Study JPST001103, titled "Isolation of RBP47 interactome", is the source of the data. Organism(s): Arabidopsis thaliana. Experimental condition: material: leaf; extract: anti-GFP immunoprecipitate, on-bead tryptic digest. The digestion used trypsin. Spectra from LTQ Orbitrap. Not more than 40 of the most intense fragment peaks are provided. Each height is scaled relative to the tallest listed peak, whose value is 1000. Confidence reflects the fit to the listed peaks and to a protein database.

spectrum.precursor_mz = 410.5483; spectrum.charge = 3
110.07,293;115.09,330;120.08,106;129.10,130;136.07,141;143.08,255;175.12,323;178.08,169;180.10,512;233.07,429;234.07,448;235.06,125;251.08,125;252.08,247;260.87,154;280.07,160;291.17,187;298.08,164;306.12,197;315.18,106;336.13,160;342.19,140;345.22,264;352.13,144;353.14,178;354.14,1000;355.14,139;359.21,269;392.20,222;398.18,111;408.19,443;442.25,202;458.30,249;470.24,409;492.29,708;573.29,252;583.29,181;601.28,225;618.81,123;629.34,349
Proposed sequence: RANQMHGLFR (prob. 0.99)
Elemental formula: C52H84N20O13S
Theoretical neutral mass: 1228.6247 Da
Share of listed intensity explained: 31%
Bond coverage: 6 of 9
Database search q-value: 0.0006
Order not fixed by the main ion series: R1-N3, L8-F9
Fragment ions:
immonium H 110.07
immonium F 120.08
y1 175.12
y5++ 315.18
b3 342.19
b7++ 398.18
a4 442.25
b4 470.24
y4 492.29
a5 573.29
b5 601.28
y5 629.34